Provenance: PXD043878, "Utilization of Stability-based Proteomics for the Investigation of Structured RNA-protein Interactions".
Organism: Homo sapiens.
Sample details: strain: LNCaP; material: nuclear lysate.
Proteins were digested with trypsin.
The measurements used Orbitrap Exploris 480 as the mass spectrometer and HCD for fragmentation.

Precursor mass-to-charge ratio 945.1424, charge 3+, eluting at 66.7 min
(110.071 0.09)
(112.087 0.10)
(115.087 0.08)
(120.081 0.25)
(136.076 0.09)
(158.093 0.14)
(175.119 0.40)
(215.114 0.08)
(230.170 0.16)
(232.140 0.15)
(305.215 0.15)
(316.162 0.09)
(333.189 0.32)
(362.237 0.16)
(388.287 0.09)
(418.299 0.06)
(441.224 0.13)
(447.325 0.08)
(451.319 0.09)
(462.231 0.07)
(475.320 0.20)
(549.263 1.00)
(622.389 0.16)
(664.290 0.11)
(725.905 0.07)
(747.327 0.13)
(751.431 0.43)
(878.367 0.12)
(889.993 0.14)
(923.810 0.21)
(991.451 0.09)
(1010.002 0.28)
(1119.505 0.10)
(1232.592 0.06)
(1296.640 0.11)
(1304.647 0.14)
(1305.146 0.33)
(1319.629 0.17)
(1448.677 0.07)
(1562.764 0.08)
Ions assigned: y1 175.119 | y2 232.140 | y3 333.189 | y4 462.231 | y5 549.263 | y6 664.290 | b1 362.237 | b2 475.320 | b3 622.389 | b4 751.431 | b10++ 725.905 | b13++ 889.993 | y1-NH3 158.093 | y2-NH3 215.114 | y3-NH3 316.162 | y8-CH4SO 878.367 | y9-CH4SO 991.451 | y10-CH4SO 1119.505 | y11-CH4SO 1232.592 | y12-CH4SO 1319.629 | y13-CH4SO 1448.677 | a2 447.325 | precursor-CH4SO+++ 923.810 | R-NH3 immonium 112.087 | F immonium 120.081 | tag ion 305.215
Putative peptide: [TMTpro]-GIFEPFGRIESIQLM[Oxidation]MDSETGR (prob. 60%); else [TMTpro]-GIFEPFGRIESIQLMM[Oxidation]DSETGR (prob. 35%)